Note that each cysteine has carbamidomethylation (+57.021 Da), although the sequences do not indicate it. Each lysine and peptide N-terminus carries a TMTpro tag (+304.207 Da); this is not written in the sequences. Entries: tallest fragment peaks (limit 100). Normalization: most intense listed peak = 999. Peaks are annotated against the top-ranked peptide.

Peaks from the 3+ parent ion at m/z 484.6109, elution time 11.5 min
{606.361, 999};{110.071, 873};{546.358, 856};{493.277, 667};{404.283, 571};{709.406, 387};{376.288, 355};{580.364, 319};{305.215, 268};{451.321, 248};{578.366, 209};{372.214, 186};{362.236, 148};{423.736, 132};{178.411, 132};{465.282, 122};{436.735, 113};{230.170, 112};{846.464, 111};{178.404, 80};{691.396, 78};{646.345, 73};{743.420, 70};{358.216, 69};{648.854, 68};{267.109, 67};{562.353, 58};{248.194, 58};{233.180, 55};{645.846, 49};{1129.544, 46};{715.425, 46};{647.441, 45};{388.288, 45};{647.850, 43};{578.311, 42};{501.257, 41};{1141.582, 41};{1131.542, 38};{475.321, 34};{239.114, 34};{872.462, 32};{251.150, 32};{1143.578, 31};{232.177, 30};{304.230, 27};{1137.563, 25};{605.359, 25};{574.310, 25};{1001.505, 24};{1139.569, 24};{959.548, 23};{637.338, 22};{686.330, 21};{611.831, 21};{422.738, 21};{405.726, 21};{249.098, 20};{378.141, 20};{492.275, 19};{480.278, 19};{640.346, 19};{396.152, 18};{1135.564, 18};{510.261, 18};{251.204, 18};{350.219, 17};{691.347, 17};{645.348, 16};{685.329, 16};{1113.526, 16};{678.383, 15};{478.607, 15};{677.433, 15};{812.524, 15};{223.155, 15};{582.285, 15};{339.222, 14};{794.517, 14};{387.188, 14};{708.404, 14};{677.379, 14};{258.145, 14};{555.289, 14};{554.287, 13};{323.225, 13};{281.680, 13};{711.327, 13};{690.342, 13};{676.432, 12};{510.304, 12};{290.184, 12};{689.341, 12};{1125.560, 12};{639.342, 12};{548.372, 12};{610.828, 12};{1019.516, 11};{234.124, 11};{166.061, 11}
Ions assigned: y1 +K at 451.321 | y2 +E at 580.364 | y3 +E at 709.406 | y4 +H at 846.464 | y4 2+ at 423.736 | y5 +L at 959.548 | y5 2+ at 480.278 | b1 +G at 362.236 | b2 +M at 493.277 | b3 +L at 606.361 | b4 +H at 743.420 | b4 2+ at 372.214 | b5 +E at 872.462 | b5 2+ at 436.735 | b6 +E at 1001.505 | b6 2+ at 501.257 | y2-H2O at 562.353 | y2-H2O 2+ at 281.680 | y3-H2O at 691.396 | a2 at 465.282 | a3 at 578.366 | a4 at 715.425 | parent-H2O 3+ at 478.607 | int LH-CO at 223.155 | int HE-CO at 239.114 | int HE-H2O at 249.098 | int LH at 251.150 | int HE at 267.109 | int HEE-H2O at 378.141 | int HEE at 396.152 | immonium H at 110.071 | cleaved tag at 305.215
Candidates, best first:
#1 GMLHEEK, probability 99%
Elemental formula: C51[13C]14H108N12[15N]4O18S
Monoisotopic mass: 1450.8099 Da
Bond coverage: 6 of 6
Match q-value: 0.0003
Protein: Transport and Golgi organization protein 1 homolog (MIA3, Q5JRA6)
Taxon: Homo sapiens
Residues the ladder does not order: none

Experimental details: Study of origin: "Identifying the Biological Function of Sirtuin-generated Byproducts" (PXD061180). Taxonomy: Homo sapiens. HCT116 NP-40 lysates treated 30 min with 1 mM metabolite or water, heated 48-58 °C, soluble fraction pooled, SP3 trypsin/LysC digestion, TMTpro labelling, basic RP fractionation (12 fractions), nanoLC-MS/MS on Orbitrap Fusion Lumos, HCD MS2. The sample: strain: HCT116; material: cell lysate; extract: soluble fraction after 48-58 °C heat gradient; multiplexed treatments: water control, O-acetyl-ADP-ribose, ADP-ribose, nicotinamide, NAD, AMP (1 mM each). Protein digestion was performed with trypsin. The measurements used Orbitrap Fusion Lumos as the mass spectrometer and HCD for fragmentation.